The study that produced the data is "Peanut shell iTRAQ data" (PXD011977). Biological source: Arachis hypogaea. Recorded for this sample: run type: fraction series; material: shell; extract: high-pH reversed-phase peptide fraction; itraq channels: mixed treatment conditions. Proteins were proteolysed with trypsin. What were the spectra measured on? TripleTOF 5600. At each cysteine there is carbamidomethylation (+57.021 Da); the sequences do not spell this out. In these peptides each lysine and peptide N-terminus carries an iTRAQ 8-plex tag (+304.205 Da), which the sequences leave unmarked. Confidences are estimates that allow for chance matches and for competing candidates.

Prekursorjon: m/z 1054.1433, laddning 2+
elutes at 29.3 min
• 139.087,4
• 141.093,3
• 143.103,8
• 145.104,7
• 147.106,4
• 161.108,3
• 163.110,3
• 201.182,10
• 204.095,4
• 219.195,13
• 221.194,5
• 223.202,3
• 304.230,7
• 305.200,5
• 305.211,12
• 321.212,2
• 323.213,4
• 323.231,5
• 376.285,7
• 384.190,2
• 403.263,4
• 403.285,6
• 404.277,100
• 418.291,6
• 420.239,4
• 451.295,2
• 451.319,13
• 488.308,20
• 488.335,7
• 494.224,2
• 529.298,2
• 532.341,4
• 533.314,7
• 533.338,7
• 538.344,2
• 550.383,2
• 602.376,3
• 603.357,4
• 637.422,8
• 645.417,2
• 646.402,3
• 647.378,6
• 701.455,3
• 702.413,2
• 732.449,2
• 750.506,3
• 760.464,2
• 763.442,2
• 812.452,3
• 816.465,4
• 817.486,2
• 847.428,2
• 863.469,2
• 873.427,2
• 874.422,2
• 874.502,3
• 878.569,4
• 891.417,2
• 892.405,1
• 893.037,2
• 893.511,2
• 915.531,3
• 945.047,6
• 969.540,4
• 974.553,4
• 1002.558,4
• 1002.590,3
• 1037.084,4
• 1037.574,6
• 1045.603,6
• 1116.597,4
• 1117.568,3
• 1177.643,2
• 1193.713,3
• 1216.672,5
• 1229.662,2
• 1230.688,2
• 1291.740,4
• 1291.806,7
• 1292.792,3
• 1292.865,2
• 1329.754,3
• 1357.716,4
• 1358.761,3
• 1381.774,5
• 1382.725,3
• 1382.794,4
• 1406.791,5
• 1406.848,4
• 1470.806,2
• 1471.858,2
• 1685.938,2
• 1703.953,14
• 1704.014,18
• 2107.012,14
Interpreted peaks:
m/z 451.319: y1+ +K
m/z 550.383: y2+ +V
m/z 637.422: y3+ +S
m/z 750.506: y4+ +L
m/z 878.569: y6+ +GA
m/z 418.291: b1+ +I
m/z 533.314: b2+ +D
m/z 647.378: b3+ +N
m/z 760.464: b4+ +L
m/z 874.502: b5+ +N
m/z 1002.558: b6+ +Q
m/z 1116.597: b7+ +N
m/z 1229.662: b8+ +I
m/z 1357.716: b10+ +GA
m/z 1470.806: b11+ +L
m/z 1329.754: y10-H2O+
m/z 974.553: a6+
m/z 1045.603: precursor-NH3++
m/z 305.211: cleaved tag
Potential peptides:
  IDNLNQNIGALSVK: confident
PTMs: only the fixed ones
Calculated monoisotopic mass: 2106.2258 Da
Error: +21.9 ppm
Matched intensity: 18%
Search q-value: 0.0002
Measured neutral mass: 2106.272 Da